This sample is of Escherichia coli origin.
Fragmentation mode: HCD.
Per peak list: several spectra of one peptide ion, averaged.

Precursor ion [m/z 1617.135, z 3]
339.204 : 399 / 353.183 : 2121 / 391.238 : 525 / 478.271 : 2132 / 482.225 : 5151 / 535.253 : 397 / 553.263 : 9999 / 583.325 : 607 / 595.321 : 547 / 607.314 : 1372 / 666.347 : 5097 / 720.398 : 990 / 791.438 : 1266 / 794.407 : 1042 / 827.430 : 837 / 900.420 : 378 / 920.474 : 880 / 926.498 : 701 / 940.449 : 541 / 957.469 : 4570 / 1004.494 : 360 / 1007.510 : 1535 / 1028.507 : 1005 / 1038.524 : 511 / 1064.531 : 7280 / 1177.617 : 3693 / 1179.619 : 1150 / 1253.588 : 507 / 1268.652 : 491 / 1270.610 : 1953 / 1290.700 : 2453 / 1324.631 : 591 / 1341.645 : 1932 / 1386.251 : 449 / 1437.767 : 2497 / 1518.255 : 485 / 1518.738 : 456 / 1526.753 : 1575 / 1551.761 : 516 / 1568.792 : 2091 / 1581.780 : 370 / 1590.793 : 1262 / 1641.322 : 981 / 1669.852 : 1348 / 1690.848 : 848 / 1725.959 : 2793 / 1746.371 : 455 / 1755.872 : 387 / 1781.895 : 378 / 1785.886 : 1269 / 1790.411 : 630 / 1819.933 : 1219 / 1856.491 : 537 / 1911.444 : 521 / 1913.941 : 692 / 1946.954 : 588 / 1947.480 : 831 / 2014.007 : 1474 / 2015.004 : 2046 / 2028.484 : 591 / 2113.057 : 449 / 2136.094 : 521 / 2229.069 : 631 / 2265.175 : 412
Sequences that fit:
* Q[Gln->pyro-Glu]IQEALQYANQAQVTKPQIQQTQDVTQ[Deamidated]DTMFLLGSEALESMIK	0.50
* Q[Gln->pyro-Glu]IQEALQYANQAQVTKPQIQ[Deamidated]QTQDVTQDTMFLLGSEALESMIK	0.15
* Q[Gln->pyro-Glu]IQEALQYANQAQVTKPQIQQ[Deamidated]TQDVTQDTMFLLGSEALESMIK	0.10
* Q[Gln->pyro-Glu]IQEALQYANQAQVTKPQIQQTQ[Deamidated]DVTQDTMFLLGSEALESMIK	0.10
The fragments leave the site open.
Explained peaks for the first candidate:
m/z 339.204: PQI internal
m/z 353.183: b3
m/z 391.238: y3
m/z 478.271: y4
m/z 482.225: b4
m/z 535.253: b5-H2O
m/z 553.263: b5
m/z 595.321: PQIQQ internal
m/z 607.314: y5
m/z 666.347: b6
m/z 720.398: y6
m/z 791.438: y7
m/z 794.407: b7
m/z 920.474: y8
m/z 940.449: b8-NH3
m/z 957.469: b8
m/z 1007.510: y9
m/z 1028.507: b9
m/z 1064.531: y10
m/z 1177.617: y11
m/z 1253.588: b11-NH3
m/z 1270.610: b11
m/z 1290.700: y12
m/z 1324.631: b12-NH3
m/z 1341.645: b12
m/z 1437.767: y13
m/z 1526.753: y27²⁺
m/z 1551.761: b14-NH3
m/z 1581.780: b28-H2O²⁺
m/z 1590.793: b28²⁺
m/z 1690.848: y30²⁺
m/z 1746.371: y31-NH3²⁺
m/z 1781.895: y32-NH3²⁺
m/z 1790.411: y32²⁺
m/z 1911.444: y34²⁺
m/z 1913.941: y17
m/z 2113.057: b38-H2O²⁺
m/z 2136.094: b19
m/z 2229.069: y20